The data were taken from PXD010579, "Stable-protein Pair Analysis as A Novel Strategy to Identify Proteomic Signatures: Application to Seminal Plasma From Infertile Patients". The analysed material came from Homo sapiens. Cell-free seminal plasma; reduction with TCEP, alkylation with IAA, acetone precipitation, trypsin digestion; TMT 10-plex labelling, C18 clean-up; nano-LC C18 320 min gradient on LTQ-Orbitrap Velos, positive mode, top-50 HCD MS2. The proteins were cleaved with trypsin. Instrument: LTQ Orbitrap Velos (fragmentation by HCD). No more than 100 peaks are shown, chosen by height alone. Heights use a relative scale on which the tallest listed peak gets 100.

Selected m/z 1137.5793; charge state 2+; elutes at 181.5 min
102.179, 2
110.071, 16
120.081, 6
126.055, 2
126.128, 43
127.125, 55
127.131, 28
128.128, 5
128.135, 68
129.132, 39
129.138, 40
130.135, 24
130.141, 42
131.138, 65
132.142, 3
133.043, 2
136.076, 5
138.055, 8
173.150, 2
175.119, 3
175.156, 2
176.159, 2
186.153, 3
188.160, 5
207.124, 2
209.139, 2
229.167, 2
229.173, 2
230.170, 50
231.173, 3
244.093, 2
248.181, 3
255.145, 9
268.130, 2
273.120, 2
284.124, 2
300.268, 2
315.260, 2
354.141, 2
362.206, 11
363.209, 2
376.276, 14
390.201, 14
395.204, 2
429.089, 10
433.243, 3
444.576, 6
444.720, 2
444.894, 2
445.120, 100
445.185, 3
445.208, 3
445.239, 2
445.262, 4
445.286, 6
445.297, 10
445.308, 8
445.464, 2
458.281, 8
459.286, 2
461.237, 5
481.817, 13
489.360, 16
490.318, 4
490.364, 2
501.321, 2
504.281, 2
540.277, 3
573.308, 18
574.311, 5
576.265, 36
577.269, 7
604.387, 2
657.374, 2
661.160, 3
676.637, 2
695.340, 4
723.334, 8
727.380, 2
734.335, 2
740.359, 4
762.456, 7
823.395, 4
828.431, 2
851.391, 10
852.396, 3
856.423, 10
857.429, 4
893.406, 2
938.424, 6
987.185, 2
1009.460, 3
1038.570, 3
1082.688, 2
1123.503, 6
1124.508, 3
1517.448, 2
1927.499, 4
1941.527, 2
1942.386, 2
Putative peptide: [TMT6plex]-C[Carbamidomethyl]ADFQSANLFEGTDLK[TMT6plex]
Match probability: 99%
Elemental formula: C94[13C]8H158N22[15N]2O32S
Theoretical neutral mass: 2273.1404 Da
Precursor error: +1.6 ppm
Backbone bonds with an ion: 13 of 15
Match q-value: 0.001
Protein's organism: Homo sapiens
Measured neutral mass: 2273.144 Da
Fragment annotation: 120.081 (immonium F), 126.128 (tag reporter), 127.125 (tag reporter), 127.131 (tag reporter), 128.128 (tag reporter), 128.135 (tag reporter), 129.132 (tag reporter), 129.138 (tag reporter), 130.135 (tag reporter), 130.141 (tag reporter), 131.138 (tag reporter), 132.142 (tag reporter M+1), 133.043 (immonium C(cam)), 230.170 (cleaved tag), 231.173 (cleaved tag M+1), 273.120 (int. SAN), 362.206 (a1), 363.209 (a1 M+1), 376.276 (y1), 390.201 (b1), 433.243 (a2), 461.237 (b2), 489.360 (y2), 490.364 (y2 M+1), 576.265 (b3), 577.269 (b3 M+1), 604.387 (y3), 695.340 (a4), 723.334 (b4), 762.456 (y5), 823.395 (a5), 851.391 (b5), 852.396 (b5 M+1), 938.424 (b6), 1009.460 (b7), 1038.570 (y7), 1123.503 (b8), 1124.508 (b8 M+1)